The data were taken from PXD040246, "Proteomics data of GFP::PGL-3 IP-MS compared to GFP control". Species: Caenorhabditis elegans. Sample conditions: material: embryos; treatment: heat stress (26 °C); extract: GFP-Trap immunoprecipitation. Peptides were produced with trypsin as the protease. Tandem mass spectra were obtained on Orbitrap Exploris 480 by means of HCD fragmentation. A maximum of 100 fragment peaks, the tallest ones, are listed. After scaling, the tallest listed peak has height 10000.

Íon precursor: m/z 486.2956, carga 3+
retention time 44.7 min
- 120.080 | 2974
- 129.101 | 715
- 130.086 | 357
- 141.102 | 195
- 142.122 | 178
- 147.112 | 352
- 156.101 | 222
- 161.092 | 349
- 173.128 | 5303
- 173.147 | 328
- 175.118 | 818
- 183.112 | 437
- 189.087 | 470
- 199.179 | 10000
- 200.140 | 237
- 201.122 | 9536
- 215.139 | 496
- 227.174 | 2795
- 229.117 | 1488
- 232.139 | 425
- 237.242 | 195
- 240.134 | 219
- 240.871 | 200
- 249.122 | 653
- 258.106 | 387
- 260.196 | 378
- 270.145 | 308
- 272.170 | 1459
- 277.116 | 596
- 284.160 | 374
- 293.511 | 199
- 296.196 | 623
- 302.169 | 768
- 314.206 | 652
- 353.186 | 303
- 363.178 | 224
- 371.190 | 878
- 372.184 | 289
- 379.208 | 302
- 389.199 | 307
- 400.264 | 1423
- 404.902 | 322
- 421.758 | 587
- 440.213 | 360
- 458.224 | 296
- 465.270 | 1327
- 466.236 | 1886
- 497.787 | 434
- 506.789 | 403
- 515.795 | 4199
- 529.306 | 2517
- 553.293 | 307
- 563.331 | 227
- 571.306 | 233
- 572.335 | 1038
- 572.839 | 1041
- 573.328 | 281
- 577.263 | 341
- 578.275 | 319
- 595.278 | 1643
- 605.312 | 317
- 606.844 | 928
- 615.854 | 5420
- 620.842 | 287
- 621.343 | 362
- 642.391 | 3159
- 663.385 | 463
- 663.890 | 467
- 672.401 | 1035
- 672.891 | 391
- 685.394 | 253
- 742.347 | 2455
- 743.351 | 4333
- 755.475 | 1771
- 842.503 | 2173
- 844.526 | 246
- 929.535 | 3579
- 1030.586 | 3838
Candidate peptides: {"LLSLTSSLLEKPR": "very strong, 99%"}
Calculated mass: 1455.8661 Da; Mass error: -0.8 ppm; Share of listed intensity explained: 72%; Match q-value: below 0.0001
Matched peaks:
175.118	y(1)
272.170	y(2)
400.264	y(3)
529.306	y(4)
642.391	y(5)
755.475	y(6)
842.503	y(7)
421.758	y(7)^2+
929.535	y(8)
465.270	y(8)^2+
1030.586	y(9)
515.795	y(9)^2+
572.335	y(10)^2+
615.854	y(11)^2+
672.401	y(12)^2+
227.174	b(2)
314.206	b(3)
506.789	y(9)-H2O^2+
563.331	y(10)-H2O^2+
606.844	y(11)-H2O^2+
663.385	y(12)-H2O^2+
663.890	y(12)-NH3^2+
296.196	b(3)-H2O
199.179	a(2)
161.092	internal TS-CO
173.128	internal LS-CO
183.112	internal LS-H2O
189.087	internal TS
201.122	internal LS
215.139	internal LT
284.160	internal SLT-H2O
302.169	internal SLT
389.199	internal SLTS
572.839	y(10)^2+ isotope